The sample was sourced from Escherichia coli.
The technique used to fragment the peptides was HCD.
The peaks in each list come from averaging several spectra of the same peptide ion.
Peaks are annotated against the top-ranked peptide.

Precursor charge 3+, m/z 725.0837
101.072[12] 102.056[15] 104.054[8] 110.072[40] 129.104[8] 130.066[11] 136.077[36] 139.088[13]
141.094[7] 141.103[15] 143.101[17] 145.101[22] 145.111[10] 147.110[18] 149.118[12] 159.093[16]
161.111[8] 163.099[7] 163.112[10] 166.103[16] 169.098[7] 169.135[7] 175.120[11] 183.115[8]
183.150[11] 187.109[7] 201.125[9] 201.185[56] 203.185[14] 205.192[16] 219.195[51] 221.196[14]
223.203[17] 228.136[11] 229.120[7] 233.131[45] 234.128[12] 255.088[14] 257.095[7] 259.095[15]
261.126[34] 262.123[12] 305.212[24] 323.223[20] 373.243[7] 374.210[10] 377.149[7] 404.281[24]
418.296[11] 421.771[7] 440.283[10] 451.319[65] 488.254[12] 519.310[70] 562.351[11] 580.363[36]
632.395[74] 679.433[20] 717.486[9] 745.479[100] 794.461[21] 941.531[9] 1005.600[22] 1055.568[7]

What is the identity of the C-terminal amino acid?
Lysine (K).

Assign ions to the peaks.
y1+ +K[+304.2054] 451.32; y2+ +E 580.36; y3+ +V 679.43; y4+ +D 794.46; y5+ +F 941.53; y6+ +N 1055.57; b1+ +[+304.2054]-V 404.28; b2+ +D 519.31; b3+ +L 632.40; b4+ +L 745.48; b6+ +PY 1005.60; y2-H2O+ 562.35; a4+ 717.49; int(LPY) 374.21; int(NFD) 377.15; int(PYLN) 488.25; imm E 102.06; imm Y 136.08; intact tag 305.21

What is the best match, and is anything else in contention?
[+304.2054]-VDLLPYLNFDVEK[+304.2054] [secure]